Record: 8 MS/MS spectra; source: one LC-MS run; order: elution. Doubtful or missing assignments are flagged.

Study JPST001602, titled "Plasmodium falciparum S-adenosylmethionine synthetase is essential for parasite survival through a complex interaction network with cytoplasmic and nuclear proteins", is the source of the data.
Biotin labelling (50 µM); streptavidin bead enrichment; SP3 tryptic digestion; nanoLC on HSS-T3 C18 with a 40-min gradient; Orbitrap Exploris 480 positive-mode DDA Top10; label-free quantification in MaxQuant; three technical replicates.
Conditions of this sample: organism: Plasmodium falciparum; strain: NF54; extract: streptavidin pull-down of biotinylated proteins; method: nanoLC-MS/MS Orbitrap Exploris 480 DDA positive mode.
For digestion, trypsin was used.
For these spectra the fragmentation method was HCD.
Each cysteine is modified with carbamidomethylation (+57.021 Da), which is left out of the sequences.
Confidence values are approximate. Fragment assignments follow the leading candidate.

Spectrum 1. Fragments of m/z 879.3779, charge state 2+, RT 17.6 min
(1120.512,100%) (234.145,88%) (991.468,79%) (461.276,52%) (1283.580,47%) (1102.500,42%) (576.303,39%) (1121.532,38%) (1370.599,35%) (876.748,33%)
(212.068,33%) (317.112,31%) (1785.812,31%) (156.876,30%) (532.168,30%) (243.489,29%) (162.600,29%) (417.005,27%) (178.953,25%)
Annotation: [(234.15, "y(2)"), (461.28, "y(5)"), (576.30, "y(6)"), (991.47, "y(10)"), (1120.51, "y(11)"), (1283.58, "y(12)"), (1370.60, "y(13)"), (1102.50, "y(11)-H2O"), (317.11, "internal-SND")]
Suggested sequence: ASNDSYENSDVN[Deamidated]GAVSK
Reliability: very likely

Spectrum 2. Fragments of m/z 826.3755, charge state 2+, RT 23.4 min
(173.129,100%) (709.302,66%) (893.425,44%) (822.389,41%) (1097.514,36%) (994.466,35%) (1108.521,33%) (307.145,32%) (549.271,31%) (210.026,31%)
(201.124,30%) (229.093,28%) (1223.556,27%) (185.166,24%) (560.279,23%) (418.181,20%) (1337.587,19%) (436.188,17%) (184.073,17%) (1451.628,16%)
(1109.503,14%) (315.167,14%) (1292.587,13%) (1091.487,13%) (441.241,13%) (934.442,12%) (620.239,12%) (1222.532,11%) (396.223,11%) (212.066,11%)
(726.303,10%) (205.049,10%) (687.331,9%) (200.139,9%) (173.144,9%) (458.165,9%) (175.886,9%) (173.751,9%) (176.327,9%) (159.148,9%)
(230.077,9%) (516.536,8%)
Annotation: [(307.15, "y(2)"), (436.19, "y(3)"), (549.27, "y(4)"), (709.30, "y(5)"), (822.39, "y(6)"), (893.43, "y(7)"), (994.47, "y(8)"), (1108.52, "y(9)"), (1223.56, "y(10)"), (1337.59, "y(11)"), (1451.63, "y(12)"), (201.12, "b(2)"), (315.17, "b(3)"), (418.18, "y(3)-H2O"), (1091.49, "y(9)-NH3"), (173.13, "a(2)"), (229.09, "internal-NN"), (230.08, "internal-NN[Deamidated]"), (458.17, "internal-NNN[Deamidated]N")]
Suggested sequence: SINNN[Deamidated]NTALCLECK
Reliability: toss-up
Runners-up: SINNNN[Deamidated]TALCLECK (toss-up); SINN[Deamidated]NNTALCLECK (long shot)
These differ only in where the modification sits.

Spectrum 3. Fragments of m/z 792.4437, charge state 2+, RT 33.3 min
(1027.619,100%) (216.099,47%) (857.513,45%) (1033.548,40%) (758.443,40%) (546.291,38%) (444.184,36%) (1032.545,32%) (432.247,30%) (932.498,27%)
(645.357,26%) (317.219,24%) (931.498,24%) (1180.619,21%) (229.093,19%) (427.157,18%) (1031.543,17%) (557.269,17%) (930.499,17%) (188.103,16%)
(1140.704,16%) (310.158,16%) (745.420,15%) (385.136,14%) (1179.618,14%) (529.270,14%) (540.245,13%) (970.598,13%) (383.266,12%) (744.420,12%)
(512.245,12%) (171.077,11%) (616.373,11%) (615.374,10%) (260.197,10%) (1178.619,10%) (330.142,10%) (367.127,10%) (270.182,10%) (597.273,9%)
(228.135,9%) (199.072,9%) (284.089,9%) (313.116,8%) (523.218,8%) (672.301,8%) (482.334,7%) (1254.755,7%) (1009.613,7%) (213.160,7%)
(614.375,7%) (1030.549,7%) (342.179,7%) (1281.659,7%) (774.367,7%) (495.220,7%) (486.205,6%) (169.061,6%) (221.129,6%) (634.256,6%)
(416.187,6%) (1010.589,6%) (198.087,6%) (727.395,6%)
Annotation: [(260.20, "y(2)"), (317.22, "y(3)"), (432.25, "y(4)"), (546.29, "y(5)"), (645.36, "y(6)"), (758.44, "y(7)"), (857.51, "y(8)"), (970.60, "y(9)"), (1027.62, "y(10)"), (1140.70, "y(11)"), (1254.76, "y(12)"), (216.10, "b(2)"), (330.14, "b(3)"), (444.18, "b(4)"), (557.27, "b(5)"), (1010.59, "y(10)-NH3"), (198.09, "b(2)-H2O"), (199.07, "b(2)-NH3"), (313.12, "b(3)-NH3"), (427.16, "b(4)-NH3"), (540.25, "b(5)-NH3"), (188.10, "a(2)"), (213.16, "internal-IV"), (228.14, "internal-NI"), (229.09, "internal-NN"), (270.18, "internal-GIV"), (342.18, "internal-NNI"), (383.27, "internal-IGIV")]
Suggested sequence: NTNNIGIVLVNN[Deamidated]GLK
Reliability: near certain

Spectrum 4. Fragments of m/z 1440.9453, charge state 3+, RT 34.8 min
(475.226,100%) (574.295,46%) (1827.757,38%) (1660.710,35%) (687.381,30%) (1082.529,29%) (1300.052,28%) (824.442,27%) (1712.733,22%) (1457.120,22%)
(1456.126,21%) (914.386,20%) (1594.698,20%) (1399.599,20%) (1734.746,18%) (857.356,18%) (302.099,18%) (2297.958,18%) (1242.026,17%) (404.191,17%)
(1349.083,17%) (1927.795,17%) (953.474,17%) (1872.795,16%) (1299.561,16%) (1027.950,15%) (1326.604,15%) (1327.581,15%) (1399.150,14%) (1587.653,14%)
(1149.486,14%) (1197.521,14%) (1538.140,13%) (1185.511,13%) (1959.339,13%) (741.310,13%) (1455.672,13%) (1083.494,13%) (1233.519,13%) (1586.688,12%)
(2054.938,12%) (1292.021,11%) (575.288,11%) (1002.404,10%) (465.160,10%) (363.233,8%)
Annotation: [(404.19, "y(3)"), (475.23, "y(4)"), (574.30, "y(5)"), (687.38, "y(6)"), (824.44, "y(7)"), (953.47, "y(8)"), (1082.53, "y(9)"), (1326.60, "y(11)"), (1712.73, "y(14)"), (1827.76, "y(15)"), (914.39, "y(15)^2+"), (1027.95, "y(17)^2+"), (2297.96, "y(19)"), (1149.49, "y(19)^2+"), (1242.03, "y(21)^2+"), (1299.56, "y(22)^2+"), (1349.08, "y(23)^2+"), (1456.13, "y(25)^2+"), (1594.70, "y(27)^2+"), (741.31, "b(6)"), (1002.40, "b(8)"), (1959.34, "b(33)^2+"), (1233.52, "y(21)-NH3^2+"), (1927.80, "y(32)-H2O^2+"), (302.10, "internal-N[Deamidated]GE"), (465.16, "internal-N[Deamidated]GEY"), (1300.05, "y(22)^2+ 13C")]
Suggested sequence: YLN[Deamidated]GEYNFMNYDVVDNANEQVDEQEEDEEHLVANDR
Reliability: likely
Runners-up: YLNGEYN[Deamidated]FMNYDVVDNANEQVDEQEEDEEHLVANDR (long shot); YLNGEYNFMN[Deamidated]YDVVDNANEQVDEQEEDEEHLVANDR (long shot)
These differ only in where the modification sits.

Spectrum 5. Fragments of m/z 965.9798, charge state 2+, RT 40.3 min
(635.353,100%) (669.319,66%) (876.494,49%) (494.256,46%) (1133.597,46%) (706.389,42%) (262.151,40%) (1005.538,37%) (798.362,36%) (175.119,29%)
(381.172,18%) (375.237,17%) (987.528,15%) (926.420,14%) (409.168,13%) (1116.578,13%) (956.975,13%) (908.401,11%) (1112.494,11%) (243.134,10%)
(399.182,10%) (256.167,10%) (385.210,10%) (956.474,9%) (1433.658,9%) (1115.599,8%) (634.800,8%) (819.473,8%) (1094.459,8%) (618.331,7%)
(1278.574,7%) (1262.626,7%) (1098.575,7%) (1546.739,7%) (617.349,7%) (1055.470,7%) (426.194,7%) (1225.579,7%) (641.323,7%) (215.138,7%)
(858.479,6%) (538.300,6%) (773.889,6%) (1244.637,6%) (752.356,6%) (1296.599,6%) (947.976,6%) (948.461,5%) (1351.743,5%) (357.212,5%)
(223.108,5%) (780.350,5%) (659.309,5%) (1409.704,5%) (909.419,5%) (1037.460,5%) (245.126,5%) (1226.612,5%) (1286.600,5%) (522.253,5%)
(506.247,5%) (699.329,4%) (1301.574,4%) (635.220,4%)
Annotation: no assignments
Suggested sequence: unassigned

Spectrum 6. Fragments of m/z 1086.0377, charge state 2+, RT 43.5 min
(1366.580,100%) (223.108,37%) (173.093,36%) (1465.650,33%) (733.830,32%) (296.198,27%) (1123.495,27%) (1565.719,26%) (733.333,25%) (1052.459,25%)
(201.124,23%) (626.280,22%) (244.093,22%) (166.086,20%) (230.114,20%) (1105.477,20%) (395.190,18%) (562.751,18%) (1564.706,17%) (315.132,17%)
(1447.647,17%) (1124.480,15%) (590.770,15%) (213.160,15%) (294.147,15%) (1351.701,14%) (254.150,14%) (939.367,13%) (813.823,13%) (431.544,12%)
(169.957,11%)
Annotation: [(166.09, "y(1)"), (223.11, "y(2)"), (294.15, "y(3)"), (395.19, "y(4)"), (939.37, "b(9)"), (1052.46, "b(10)"), (1123.50, "b(11)"), (1366.58, "b(14)"), (1465.65, "b(15)"), (1564.71, "b(16)"), (1105.48, "b(11)-H2O"), (1447.65, "b(15)-H2O"), (173.09, "internal-TA"), (201.12, "internal-VT"), (213.16, "internal-VI"), (230.11, "internal-TAG"), (244.09, "internal-GAD"), (315.13, "internal-AGAD"), (1565.72, "b(16) 13C")]
Suggested sequence: VSGSNTYDDLAGADVVIVTAGF
Reliability: very likely

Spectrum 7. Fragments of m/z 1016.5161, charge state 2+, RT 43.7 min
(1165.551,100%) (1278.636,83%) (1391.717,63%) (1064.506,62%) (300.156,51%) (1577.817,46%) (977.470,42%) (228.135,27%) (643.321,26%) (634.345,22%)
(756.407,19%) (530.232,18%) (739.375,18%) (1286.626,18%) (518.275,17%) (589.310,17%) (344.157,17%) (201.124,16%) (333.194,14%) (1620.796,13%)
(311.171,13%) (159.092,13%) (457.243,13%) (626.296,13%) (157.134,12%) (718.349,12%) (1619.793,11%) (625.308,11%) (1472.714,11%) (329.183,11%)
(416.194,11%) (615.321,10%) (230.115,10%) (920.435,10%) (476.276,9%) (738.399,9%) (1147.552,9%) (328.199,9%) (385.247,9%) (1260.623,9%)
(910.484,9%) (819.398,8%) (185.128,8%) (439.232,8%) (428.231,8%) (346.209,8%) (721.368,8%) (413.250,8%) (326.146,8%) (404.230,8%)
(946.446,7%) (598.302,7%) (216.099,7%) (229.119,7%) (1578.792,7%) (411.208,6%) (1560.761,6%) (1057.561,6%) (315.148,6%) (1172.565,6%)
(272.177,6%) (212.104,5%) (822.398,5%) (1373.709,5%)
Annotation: [(476.28, "y(4)"), (634.35, "y(6)"), (910.48, "y(8)"), (1057.56, "y(9)"), (1172.57, "y(10)"), (1286.63, "y(11)"), (1472.71, "y(13)"), (1619.79, "y(14)"), (185.13, "b(2)"), (300.16, "b(3)"), (157.13, "a(2)"), (1620.80, "y(14) 13C")]
Suggested sequence: ALDIFSVNDFYIASTVEK
Reliability: near certain

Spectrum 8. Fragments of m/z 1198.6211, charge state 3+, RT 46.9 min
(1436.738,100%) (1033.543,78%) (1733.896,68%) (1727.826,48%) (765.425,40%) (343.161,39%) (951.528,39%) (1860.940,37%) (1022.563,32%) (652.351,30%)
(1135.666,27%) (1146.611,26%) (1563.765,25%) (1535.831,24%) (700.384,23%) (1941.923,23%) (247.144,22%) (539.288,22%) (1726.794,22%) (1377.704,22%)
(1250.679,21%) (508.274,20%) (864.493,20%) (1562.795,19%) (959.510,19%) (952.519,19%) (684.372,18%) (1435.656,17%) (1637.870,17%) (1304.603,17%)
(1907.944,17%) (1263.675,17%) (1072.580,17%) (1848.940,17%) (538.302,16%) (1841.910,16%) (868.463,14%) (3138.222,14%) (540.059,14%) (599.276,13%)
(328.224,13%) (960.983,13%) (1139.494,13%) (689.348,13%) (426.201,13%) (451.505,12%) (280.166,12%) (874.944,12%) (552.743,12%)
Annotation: [(538.30, "y(4)"), (652.35, "y(5)"), (765.43, "y(6)"), (864.49, "y(7)"), (951.53, "y(8)"), (1022.56, "y(9)"), (1135.67, "y(10)"), (1250.68, "y(11)"), (1436.74, "y(13)"), (1535.83, "y(14)"), (1733.90, "y(16)"), (1377.70, "b(12)"), (689.35, "b(12)^2+"), (1860.94, "b(17)"), (1563.77, "b(30)-NH3^2+")]
Suggested sequence: EVVQQISLHDIDLANANPTVGEDLASVLNSYLR
Reliability: very likely